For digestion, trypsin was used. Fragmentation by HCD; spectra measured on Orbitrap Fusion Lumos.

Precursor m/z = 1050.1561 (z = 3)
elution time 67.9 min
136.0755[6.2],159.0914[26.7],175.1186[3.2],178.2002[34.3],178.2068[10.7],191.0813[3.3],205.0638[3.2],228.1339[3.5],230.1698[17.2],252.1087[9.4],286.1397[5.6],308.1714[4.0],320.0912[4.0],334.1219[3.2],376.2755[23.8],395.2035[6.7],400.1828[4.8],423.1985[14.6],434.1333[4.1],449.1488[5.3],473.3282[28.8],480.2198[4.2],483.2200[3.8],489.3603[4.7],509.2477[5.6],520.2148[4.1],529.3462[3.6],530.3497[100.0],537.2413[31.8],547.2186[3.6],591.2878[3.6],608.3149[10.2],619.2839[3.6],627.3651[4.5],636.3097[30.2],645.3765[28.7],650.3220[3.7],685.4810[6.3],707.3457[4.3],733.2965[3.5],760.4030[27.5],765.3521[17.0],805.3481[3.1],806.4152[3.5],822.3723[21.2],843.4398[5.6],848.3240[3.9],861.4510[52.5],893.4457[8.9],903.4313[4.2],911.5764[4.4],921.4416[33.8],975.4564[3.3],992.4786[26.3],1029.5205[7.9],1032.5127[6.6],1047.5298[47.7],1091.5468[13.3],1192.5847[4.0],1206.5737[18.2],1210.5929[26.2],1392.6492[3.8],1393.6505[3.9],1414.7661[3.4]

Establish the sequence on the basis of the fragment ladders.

From precursor m/z 1050.1561 and charge 3+, the neutral mass comes to 3147.446 Da.

y ladder, read from the C-terminal end, beginning with water plus a proton (19.018):
y1 376.2755: +357.2577 = K(+229.16)
y2 473.3282: +97.0527 = P
y3 530.3497: +57.0215 = G
y4 645.3765: +115.0268 = D
y5 760.4030: +115.0265 = D
y6 861.4510: +101.0480 = T
y7 1047.5298: +186.0788 = W
y8 1210.5929: +163.0631 = Y
MH+ - last y ion: 1937.86 = a gap that this step does not resolve

Reading from the N-terminal end, the b series starts at a proton (1.007):
b? 286.1397: +285.1324 = a gap, perhaps E + R, or V + W
b? 423.1985: +137.0588 = H
b? 537.2413: +114.0428 = N
b? 636.3097: +99.0684 = V
b? 765.3521: +129.0424 = E
b? 822.3723: +57.0202 = G
b? 921.4416: +99.0693 = V
b? 992.4786: +71.0370 = A
b? 1091.5468: +99.0682 = V
b? 1206.5737: +115.0269 = D
b? 1392.6492: +186.0755 = W

b 1392.6492 plus y 1210.5929 differs from the neutral mass plus two protons by 546.22 = a gap that this step does not resolve

Combined: [285.1324]HNVEGVAVDW[546.22]YWTDDGPK[TMT6plex]. These steps give only the mass of each gap.

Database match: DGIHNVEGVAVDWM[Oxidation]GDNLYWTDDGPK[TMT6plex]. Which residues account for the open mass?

285.1324: DGI, 285.132 by calculation
546.22: M[Oxidation]GDNL, 546.211 by calculation
The peptide's calculated mass is 3147.445 Da.

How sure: 99%
Peak annotations:
376.28  y1+
473.33  y2+
530.35  y3+
645.38  y4+
760.40  y5+
861.45  y6+
1047.53  y7+
1210.59  y8+
286.14  b3+
423.20  b4+
537.24  b5+
636.31  b6+
765.35  b7+
822.37  b8+
921.44  b9+
992.48  b10+
1091.55  b11+
1206.57  b12+
1392.65  b13+
627.37  y4-H2O+
843.44  y6-H2O+
1029.52  y7-H2O+
1192.58  y8-H2O+
520.21  b5-NH3+
619.28  b6-NH3+
805.35  b8-NH3+
903.43  b9-H2O+
975.46  b10-NH3+
395.20  a4+
509.25  a5+
608.31  a6+
893.45  a9+
205.06  internal-M[Oxidation]G
228.13  internal-NL
252.11  internal-HN
308.17  internal-GIH
320.09  internal-M[Oxidation]GD
334.12  internal-WM[Oxidation]
400.18  internal-NVEG
434.13  internal-M[Oxidation]GDN
449.15  internal-DWM[Oxidation]
480.22  internal-HNVE
136.08  imm(Y)
159.09  imm(W)
230.17  intact tag
1393.65  b13+ iso1